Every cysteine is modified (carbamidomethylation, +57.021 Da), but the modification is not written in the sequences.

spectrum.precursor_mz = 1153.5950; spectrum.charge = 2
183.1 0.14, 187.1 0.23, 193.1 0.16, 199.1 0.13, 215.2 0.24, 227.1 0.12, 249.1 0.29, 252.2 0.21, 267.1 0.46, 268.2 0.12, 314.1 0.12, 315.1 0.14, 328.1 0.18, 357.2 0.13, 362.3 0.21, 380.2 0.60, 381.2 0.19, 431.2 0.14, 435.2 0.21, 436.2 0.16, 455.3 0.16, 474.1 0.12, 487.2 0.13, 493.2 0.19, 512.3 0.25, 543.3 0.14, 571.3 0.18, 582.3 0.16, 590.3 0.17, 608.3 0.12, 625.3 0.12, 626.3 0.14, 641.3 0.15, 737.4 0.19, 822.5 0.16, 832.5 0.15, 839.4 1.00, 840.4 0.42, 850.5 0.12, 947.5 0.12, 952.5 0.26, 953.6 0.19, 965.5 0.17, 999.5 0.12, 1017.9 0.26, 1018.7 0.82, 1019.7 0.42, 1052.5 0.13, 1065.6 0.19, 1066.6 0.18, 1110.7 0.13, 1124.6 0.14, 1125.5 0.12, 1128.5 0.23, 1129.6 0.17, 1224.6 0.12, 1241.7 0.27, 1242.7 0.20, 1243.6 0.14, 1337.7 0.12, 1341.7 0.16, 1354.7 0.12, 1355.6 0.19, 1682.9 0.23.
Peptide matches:
1) EHLIDELDYILLPTEGWNK(+8.01) - 99%
Monoisotopic mass: 2305.1722 Da; Error: +1.4 ppm; Measured neutral mass: 2305.175 Da
Assigned peaks:
455.3  y3
512.3  y4
641.3  y5
839.4  y7
952.5  y8
1065.6  y9
1341.7  y11
267.1  b2
380.2  b3
493.2  b4
608.3  b5
737.4  b6
850.5  b7
965.5  b8
1128.5  b9
1241.7  b10
1354.7  b11
252.2  y2-NH3
249.1  b2-H2O
362.3  b3-H2O
590.3  b5-H2O
832.5  b7-H2O
947.5  b8-H2O
381.2  b3 isotope
840.4  y7 isotope
953.6  y8 isotope
1129.6  b9 isotope
1242.7  b10 isotope

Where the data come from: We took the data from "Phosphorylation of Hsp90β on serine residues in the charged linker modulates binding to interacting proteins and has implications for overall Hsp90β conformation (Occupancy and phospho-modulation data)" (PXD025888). Sample species: Homo sapiens. Data acquired on Orbitrap Fusion. Fragments were measured at unit resolution, so match them within 0.5 m/z.